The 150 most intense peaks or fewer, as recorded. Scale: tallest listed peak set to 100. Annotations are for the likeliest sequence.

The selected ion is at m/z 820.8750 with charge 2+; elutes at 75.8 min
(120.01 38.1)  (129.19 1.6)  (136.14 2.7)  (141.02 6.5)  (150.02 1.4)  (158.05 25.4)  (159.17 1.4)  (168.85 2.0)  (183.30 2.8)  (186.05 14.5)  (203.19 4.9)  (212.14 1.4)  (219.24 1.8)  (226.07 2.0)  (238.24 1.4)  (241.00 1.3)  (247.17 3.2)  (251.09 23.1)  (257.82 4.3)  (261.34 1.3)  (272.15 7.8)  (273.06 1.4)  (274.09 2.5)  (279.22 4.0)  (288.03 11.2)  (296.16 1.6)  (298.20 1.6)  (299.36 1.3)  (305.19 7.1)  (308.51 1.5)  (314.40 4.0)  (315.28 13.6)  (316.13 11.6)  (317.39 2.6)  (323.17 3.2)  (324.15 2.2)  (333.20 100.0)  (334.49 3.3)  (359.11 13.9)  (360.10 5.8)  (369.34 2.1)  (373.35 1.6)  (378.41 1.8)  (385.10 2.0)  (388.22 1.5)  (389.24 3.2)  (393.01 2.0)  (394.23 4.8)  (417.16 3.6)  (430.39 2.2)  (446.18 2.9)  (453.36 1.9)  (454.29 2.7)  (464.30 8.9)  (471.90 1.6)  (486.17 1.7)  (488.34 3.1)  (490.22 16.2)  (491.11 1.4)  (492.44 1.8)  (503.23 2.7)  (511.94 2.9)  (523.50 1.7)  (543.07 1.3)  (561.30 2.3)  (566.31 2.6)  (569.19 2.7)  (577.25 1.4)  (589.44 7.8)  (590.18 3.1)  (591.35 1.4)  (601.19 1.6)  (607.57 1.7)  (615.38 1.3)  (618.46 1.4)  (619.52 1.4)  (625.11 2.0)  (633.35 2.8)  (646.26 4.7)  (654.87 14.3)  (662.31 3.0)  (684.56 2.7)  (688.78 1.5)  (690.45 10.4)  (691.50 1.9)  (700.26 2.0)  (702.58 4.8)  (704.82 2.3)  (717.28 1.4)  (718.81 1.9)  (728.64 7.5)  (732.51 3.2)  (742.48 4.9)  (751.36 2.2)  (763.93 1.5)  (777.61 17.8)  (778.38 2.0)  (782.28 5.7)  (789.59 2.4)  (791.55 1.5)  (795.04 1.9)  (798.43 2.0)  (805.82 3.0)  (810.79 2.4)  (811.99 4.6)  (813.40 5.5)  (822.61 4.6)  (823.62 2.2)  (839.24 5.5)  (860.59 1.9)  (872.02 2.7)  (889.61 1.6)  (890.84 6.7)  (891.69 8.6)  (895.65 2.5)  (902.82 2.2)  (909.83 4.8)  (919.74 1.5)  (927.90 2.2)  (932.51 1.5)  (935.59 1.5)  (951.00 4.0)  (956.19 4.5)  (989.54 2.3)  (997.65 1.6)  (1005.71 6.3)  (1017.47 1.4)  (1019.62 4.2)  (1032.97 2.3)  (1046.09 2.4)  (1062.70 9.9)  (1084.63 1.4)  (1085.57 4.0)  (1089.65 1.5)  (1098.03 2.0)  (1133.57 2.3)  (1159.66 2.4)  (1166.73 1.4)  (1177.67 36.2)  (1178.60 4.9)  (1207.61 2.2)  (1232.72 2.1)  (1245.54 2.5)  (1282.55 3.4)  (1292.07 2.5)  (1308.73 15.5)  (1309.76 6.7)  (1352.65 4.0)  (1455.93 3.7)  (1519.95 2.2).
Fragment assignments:
mz,ion
272.15,y2 +PR
359.11,y3 +S
490.22,y4 +M
589.44,y5 +V
690.45,y6 +T
777.61,y7 +S
1005.71,y9 +DL
1062.70,y10 +G
1177.67,y11 +N[Deamidated]
1308.73,y12 +M
654.87,y12++
186.05,b2 +NA
333.20,b3 +F
464.30,b4 +M
751.36,b7 +N[Deamidated]GD
1282.55,b12
1159.66,y11-H2O
315.28,b3-H2O
561.30,b5-H2O
1133.57,b11-H2O
1352.65,b13-NH3
305.19,a3
158.05,a2 or y1-NH3
120.01,Imm-F
491.11,y4 isotope
691.50,y6 isotope
1178.60,y11 isotope
1309.76,y12 isotope
ID: NAFMN[Deamidated]GDLSTVMSPR
Est. probability: 99%
PTMs: deamidation on N5
Elemental formula: C68H109N19O24S2
Theoretical neutral mass: 1639.7334 Da
Mass error: +1.2 ppm
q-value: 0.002
Protein match: Cobaltochelatase subunit CobS (cobS, A0A1S1NV46)
Protein positions: 256-270
Protein's organism: Methylorubrum extorquens
Residues whose order the peaks leave open: N1-A2, P14-R15

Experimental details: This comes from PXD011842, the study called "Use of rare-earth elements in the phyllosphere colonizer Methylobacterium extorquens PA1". This one is from Methylorubrum extorquens PA1. Conditions of this sample: strain: PA1; material: bacterial cells. Proteolytic enzyme: trypsin. Acquired on Orbitrap Fusion with HCD. Fragment m/z values are accurate only to about 0.5.